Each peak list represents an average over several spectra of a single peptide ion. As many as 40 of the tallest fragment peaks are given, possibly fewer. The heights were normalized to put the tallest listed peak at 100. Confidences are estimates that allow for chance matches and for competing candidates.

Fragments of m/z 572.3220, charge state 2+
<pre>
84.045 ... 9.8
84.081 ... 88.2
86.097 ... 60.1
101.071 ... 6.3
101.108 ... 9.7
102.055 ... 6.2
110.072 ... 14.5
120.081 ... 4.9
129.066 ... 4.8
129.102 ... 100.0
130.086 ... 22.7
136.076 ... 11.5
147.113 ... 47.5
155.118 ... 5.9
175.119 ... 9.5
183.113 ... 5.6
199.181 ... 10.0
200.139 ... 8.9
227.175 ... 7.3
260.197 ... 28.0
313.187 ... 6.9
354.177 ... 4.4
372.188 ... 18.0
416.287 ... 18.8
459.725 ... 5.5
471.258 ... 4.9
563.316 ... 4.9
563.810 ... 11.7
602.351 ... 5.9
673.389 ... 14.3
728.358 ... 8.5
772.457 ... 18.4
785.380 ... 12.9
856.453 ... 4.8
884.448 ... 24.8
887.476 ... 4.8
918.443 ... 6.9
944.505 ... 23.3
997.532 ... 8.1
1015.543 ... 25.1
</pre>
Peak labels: {"y1": 147.113, "y2": 260.197, "y4": 416.287, "y6": 602.351, "y7": 673.389, "y8": 772.457, "y9": 887.476, "y10": 944.505, "y11": 1015.543, "b2": 200.139, "b4": 372.188, "b5": 471.258, "b8": 728.358, "b9": 785.380, "b10": 884.448, "b11": 997.532, "y1-18": 129.102, "y1-17": 130.086, "b2-17": 183.113, "b4-18": 354.177, "a1": 101.108, "a10": 856.453, "parent-18^2+": 563.316, "parent-17^2+": 563.810, "internal AG-28": 101.071, "internal AG": 129.066, "imm(K-17)": 84.081, "imm(L/I)": 86.097}
Matches:
1. KAGN[Deamidated]VAADGVIK - 99%
Modified residues: deamidation on N4; Elemental formula: C49H86N14O17; Monoisotopic mass: 1142.6295 Da; Intensity explained: 86%; Cleavages seen: 10 of 11; Organism: Escherichia coli

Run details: In terms of species, the sample is from Escherichia coli. Spectra were acquired by HCD fragmentation.